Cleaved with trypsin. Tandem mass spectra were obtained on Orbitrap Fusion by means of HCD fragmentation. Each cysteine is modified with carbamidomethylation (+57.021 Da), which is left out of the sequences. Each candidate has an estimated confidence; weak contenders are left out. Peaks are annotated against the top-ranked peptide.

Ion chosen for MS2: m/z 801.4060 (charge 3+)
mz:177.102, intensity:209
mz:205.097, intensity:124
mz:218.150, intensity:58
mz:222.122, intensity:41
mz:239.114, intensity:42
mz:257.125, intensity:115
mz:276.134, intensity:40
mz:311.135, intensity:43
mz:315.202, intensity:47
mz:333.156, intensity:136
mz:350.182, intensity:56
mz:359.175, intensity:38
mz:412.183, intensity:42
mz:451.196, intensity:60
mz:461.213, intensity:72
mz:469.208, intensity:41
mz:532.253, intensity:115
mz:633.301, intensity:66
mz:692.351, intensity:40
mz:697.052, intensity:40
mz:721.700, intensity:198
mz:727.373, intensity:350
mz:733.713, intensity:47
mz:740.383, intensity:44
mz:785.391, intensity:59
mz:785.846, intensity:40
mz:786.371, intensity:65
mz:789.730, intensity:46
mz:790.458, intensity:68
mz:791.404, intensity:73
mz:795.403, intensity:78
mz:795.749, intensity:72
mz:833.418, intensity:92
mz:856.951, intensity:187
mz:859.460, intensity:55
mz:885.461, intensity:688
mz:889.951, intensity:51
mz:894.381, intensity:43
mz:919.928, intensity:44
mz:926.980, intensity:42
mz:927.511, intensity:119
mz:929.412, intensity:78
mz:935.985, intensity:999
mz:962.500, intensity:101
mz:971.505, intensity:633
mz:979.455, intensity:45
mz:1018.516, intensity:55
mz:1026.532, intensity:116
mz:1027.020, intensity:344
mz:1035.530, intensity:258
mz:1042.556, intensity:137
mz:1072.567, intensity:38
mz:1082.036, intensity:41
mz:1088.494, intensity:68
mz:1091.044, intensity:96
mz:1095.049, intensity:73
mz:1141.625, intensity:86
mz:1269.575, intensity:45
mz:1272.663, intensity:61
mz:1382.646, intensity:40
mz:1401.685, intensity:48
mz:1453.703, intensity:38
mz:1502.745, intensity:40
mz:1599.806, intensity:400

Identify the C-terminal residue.
It is lysine (K).

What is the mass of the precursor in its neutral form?
By the relation M = (m/z − 1.00728) × 3, M is 2401.196 Da.

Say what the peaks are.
[(218.150, "y2 +AK"), (790.458, "y8"), (1042.556, "y10 +N(deam)H"), (1141.625, "y11 +V"), (1272.663, "y12 +M"), (1502.745, "y14 +TE"), (1599.806, "y15 +P"), (856.951, "y16 2+ +I"), (885.461, "y17 2+ +G"), (935.985, "y18 2+ +T"), (971.505, "y19 2+ +A"), (1035.530, "y20 2+ +Q"), (205.097, "b2 +GF"), (333.156, "b3 +Q"), (461.213, "b4 +Q"), (532.253, "b5 +A"), (633.301, "b6 +T"), (692.351, "y13-H2O 2+"), (791.404, "y15-H2O 2+"), (926.980, "y18-H2O 2+"), (962.500, "y19-H2O 2+"), (1026.532, "y20-H2O 2+"), (1027.020, "y20-NH3 2+"), (1091.044, "y21-NH3 2+"), (785.391, "b8-H2O"), (786.371, "b8-NH3"), (177.102, "a2"), (795.403, "precursor-H2O 3+"), (257.125, "int(QQ)"), (276.134, "int(FQ)")]

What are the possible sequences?
GFQQATGIPTEMVN(deam)HSTGTLLAK, probability 0.98

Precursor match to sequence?
Calculated m/z: 801.4055; error: +0.6 ppm.

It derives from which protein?
Putative 2-aminoethylphosphonate-binding periplasmic protein (phnS, A0A0D8FUI5), residues 61 to 83.

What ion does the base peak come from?
m/z 935.985 is y18 2+: the last 18 residues (TGIPTEMVNHSTGTLLAK), charge 2+.